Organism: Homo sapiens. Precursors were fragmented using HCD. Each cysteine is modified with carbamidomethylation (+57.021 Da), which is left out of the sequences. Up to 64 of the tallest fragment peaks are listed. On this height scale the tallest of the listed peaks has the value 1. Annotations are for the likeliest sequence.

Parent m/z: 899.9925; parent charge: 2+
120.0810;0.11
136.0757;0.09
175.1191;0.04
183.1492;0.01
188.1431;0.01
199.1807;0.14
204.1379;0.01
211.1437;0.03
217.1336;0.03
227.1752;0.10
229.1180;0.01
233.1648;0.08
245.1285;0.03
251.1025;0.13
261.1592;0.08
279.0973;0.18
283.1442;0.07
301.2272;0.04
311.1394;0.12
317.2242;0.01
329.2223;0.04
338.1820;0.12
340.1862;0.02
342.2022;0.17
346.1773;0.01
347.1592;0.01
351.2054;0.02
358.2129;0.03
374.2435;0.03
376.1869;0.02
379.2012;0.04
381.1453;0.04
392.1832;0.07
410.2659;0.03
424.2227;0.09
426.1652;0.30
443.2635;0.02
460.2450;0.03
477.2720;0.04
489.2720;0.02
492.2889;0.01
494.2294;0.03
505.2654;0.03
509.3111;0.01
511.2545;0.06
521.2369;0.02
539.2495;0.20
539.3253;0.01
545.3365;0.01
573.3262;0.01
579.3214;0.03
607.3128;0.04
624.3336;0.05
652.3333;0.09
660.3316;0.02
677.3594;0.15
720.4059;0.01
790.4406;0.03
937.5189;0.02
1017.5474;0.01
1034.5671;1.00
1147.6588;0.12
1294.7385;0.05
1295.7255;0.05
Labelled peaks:
175.1191: y1
338.1820: y2
677.3594: y5
790.4406: y6
937.5189: y7
1034.5671: y8
1147.6588: y9
227.1752: b2
342.2022: b3
505.2654: b4
652.3333: b5
660.3316: y5-NH3
1017.5474: y8-NH3
199.1807: a2
477.2720: a4
183.1492: internal-IP-CO
211.1437: internal-IP
217.1336: internal-PF-CO
229.1180: internal-ID
233.1648: internal-FI-CO
245.1285: internal-PF
251.1025: internal-DY-CO
261.1592: internal-FI
279.0973: internal-DY
283.1442: internal-YF-CO
311.1394: internal-YF
340.1862: internal-PLE
358.2129: internal-FIP
392.1832: internal-IDY
424.2227: internal-YFI
426.1652: internal-DYF
539.2495: internal-IDYF
120.0810: immonium F
136.0757: immonium Y
Matches:
  LIDYFIPFLPLEYR	confident, 99%
Monoisotopic mass: 1797.9705 Da
Error: -0.1 ppm
Explained intensity: 83%
Cleavages seen: 10 of 13
Neutral mass: 1797.970 Da